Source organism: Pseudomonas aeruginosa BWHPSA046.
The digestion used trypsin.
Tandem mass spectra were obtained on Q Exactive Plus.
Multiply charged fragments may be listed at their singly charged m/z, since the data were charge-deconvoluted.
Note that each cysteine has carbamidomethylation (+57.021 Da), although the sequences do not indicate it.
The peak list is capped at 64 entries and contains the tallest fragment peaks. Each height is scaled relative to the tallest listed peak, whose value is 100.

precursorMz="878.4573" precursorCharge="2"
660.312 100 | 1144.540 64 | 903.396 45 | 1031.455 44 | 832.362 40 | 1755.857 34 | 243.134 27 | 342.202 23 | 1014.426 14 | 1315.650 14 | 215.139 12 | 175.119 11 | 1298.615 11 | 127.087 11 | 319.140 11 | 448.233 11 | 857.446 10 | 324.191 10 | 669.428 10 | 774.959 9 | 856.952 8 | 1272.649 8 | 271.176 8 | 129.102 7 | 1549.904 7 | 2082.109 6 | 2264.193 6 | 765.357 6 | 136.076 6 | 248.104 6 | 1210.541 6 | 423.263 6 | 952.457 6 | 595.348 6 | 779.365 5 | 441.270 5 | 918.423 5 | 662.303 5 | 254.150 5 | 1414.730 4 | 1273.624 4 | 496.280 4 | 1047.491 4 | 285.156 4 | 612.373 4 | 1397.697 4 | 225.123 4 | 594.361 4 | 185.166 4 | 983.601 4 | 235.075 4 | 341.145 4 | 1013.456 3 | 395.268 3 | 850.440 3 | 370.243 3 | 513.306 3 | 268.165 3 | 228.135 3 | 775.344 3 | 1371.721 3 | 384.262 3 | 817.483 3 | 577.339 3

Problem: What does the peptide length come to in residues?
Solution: Residue count: 15.

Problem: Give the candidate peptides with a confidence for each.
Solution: ELVVK[Carbamyl]LQAGDPDCLR
Confidence: highly likely

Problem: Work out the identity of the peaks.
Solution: 175.119 is y1, 215.139 is a2, 225.123 is b2-H2O, 243.134 is b2, 271.176 is y2-NH3, 324.191 is b3-H2O, 341.145 is internal AGDP, 342.202 is b3, 370.243 is internal VVK[Carbamyl], 384.262 is internal VK[Carbamyl]L, 423.263 is b4-H2O, 441.270 is b4, 448.233 is y3, 594.361 is b5-H2O, 595.348 is b5-NH3, 612.373 is b5, 660.312 is y5, 775.344 is y6, 832.362 is y7, 903.396 is y8, 1014.426 is y9-NH3, 1031.455 is y9, 1144.540 is y10, 1298.615 is y11-NH3, 1315.650 is y11

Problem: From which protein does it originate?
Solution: Arginine--tRNA ligase (argS, Q9HUC8), residues 215 to 229.

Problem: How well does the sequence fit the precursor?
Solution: Referenced to the computed m/z of 878.4565, the error is +0.9 ppm.

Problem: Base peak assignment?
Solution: You are looking at y5 at m/z 660.312, which corresponds to the last 5 residues (PDCLR), charge 1+.

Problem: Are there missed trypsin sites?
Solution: Missed sites: 0.